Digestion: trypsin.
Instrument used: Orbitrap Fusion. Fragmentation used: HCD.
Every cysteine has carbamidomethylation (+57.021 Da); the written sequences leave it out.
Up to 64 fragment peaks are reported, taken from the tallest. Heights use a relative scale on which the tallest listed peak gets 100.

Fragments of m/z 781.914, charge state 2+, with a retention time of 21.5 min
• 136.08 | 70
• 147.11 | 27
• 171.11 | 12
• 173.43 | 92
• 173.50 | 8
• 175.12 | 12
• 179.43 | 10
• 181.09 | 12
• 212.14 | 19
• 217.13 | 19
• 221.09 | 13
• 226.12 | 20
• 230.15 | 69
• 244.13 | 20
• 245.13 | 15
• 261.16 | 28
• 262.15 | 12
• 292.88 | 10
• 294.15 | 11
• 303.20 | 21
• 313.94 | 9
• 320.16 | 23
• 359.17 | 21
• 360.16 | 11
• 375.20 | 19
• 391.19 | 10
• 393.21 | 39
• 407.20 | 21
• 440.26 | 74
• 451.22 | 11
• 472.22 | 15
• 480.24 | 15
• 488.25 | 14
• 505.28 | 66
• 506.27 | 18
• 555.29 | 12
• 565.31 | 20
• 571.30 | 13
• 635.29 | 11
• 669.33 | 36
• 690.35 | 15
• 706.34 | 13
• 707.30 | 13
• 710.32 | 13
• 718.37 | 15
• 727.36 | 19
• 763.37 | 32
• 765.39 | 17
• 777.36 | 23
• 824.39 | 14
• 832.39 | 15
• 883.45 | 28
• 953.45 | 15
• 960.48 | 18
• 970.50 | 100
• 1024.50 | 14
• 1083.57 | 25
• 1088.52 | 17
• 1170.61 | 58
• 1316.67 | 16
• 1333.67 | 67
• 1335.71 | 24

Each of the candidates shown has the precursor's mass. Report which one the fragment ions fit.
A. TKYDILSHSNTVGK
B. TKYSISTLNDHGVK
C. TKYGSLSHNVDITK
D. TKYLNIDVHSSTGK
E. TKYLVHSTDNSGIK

Answer: B
Number of matched b and y ions: 6 for A, 13 for B, 5 for C, 5 for D and 5 for E.

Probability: 99%
Marked peaks:
147.11: y1 +K
303.20: y3 +GV
440.26: y4 +H
555.29: y5 +D
669.33: y6 +N
883.45: y8 +TL
970.50: y9 +S
1083.57: y10 +I
1170.61: y11 +S
1333.67: y12 +Y
230.15: b2 +TK
393.21: b3 +Y
480.24: b4 +S
765.39: y7-NH3
953.45: y9-NH3
1316.67: y12-NH3
212.14: b2-H2O
375.20: b3-H2O
451.22: internal-YSIS
136.08: imm(Y)